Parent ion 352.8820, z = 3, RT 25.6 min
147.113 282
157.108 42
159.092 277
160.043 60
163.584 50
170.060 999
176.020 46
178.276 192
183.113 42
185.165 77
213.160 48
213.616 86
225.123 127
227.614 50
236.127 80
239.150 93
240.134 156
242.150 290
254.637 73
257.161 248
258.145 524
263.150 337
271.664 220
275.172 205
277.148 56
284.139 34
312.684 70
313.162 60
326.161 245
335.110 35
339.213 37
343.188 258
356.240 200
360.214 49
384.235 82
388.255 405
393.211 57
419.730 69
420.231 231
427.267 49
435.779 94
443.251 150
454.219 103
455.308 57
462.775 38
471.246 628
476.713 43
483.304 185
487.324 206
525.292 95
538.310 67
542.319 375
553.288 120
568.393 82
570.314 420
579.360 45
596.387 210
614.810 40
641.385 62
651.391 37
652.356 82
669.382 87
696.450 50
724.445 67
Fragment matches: [(147.113, "y1"), (275.172, "y2"), (388.255, "y3"), (487.324, "y4"), (435.779, "y7++"), (343.188, "b2"), (471.246, "b3"), (236.127, "b3++"), (570.314, "b4"), (669.382, "b5"), (257.161, "y2-H2O"), (258.145, "y2-NH3"), (427.267, "y7-NH3++"), (326.161, "b2-NH3"), (163.584, "b2-NH3++"), (454.219, "b3-NH3"), (227.614, "b3-NH3++"), (553.288, "b4-NH3"), (277.148, "b4-NH3++"), (652.356, "b5-NH3"), (443.251, "a3"), (542.319, "a4"), (641.385, "a5"), (185.165, "internal VL-CO"), (213.160, "internal VL"), (242.150, "internal LQ"), (384.235, "internal RQV"), (483.304, "internal RQVV"), (159.092, "imm(W)")]
Suggested sequence: WRQVVLQK (very strong, 99%)
PTMs: none
Molecular formula: C49H81N15O11
Mass error: +0.2 ppm
Matched intensity: 58%
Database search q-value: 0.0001
Precursor neutral mass: 1055.624 Da
Order not fixed by the main ion series: none

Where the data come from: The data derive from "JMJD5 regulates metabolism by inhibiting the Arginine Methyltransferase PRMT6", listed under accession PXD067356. The study's record names Homo sapiens and Mus musculus. The sample: genotype: JMJD5 wild type. Digestion enzyme: trypsin. Mass spectrometer Orbitrap Fusion Lumos, fragmentation HCD.